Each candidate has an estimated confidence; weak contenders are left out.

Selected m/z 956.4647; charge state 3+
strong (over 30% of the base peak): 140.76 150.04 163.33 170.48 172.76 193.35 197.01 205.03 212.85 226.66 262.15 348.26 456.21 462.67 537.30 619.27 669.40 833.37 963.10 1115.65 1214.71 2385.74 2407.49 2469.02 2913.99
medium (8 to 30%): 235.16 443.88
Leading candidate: (+304.21)-C(+47.98)YVDMSTVDADTVTELAQVIVSR - about even
Neutral mass: 2866.372 Da
Identified fragments: 262.15: y2, 1115.65: y10, 1214.71: y11, 456.21: b1, 619.27: b2, 833.37: b4

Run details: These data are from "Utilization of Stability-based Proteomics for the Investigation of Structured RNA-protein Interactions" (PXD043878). The specimen is from Homo sapiens. Sample details: strain: LNCaP; material: nuclear lysate. The protease here was trypsin. Spectra were acquired by HCD fragmentation; the instrument was Orbitrap Exploris 480.